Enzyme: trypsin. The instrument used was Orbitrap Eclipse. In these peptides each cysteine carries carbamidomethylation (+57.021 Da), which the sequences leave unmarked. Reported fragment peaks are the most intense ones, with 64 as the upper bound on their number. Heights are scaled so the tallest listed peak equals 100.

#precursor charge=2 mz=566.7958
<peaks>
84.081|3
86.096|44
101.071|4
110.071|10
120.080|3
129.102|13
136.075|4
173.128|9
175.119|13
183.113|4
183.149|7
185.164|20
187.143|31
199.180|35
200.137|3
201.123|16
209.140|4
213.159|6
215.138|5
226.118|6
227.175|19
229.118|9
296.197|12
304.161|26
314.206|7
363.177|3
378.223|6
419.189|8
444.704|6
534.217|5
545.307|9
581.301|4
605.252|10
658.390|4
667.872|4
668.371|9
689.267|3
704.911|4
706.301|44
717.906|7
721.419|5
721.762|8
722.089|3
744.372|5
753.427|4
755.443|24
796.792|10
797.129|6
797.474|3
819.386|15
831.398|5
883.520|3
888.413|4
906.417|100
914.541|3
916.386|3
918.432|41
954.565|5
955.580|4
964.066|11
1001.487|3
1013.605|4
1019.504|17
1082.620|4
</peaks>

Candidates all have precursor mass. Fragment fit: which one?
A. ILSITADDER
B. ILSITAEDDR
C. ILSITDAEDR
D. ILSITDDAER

A
A count of matched b and y ions gives 11 for A, 9 for B, 9 for C and 9 for D.

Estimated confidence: 99%
Assigned peaks: 906.417: y8 | 86.096: L/I immonium | 706.301: y6 | 199.180: a2 | 187.143: internal-IT-CO | 304.161: y2 | 227.175: b2 | 1019.504: y9 | 201.123: internal-LS | 819.386: y7 | 175.119: y1 | 296.197: b3-H2O | 605.252: y5 | 173.128: internal-LS-CO | 419.189: y3 | 314.206: b3 | 444.704: y8-H2O++ | 215.138: internal-IT | 534.217: y4 | 888.413: y8-H2O | 183.113: internal-LS-H2O | 689.267: y6-NH3 | 1001.487: y9-H2O